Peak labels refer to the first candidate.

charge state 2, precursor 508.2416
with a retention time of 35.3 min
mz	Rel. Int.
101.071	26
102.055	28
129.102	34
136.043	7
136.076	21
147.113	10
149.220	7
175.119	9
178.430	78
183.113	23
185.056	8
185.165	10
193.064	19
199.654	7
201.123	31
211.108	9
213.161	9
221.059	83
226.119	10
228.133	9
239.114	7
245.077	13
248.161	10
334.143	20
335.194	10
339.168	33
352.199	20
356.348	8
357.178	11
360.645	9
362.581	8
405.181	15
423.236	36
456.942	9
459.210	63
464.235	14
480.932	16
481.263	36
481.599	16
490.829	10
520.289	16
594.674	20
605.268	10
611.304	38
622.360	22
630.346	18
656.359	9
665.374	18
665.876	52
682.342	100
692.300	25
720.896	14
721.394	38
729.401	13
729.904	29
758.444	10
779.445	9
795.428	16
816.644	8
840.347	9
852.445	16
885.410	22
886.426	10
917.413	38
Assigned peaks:
147.113  y1
248.161  y2
335.194  y3
464.235  y4
611.304  y5
682.342  y6
795.428  y7
852.445  y8
221.059  b2
334.143  b3
405.181  b4
129.102  y1-18
136.043  a1
193.064  a2
102.055  Imm-E
Rank 1: M[+31.9898]GLAFESTK (0.90)
Modified residues: dioxidation on M1; Theoretical neutral mass: 1014.4692 Da; Mass error: -0.5 ppm; Share of listed intensity explained: 31%; Bonds covered: 8 of 8; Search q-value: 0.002; Protein match: Apolipoprotein B-100 (APOB, P04114); Position in protein: 306-314; Organism: Homo sapiens; Residues whose order the peaks leave open: none

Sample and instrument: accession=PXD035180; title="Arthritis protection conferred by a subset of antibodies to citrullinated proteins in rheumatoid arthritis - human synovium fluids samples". Sample organism: Homo sapiens. Experimental condition: material: synovial fluid, immunoprecipitated; clinical group: rheumatoid arthritis. Protease for the digest: trypsin. The instrument was Orbitrap Fusion Lumos, and the fragmentation method was HCD.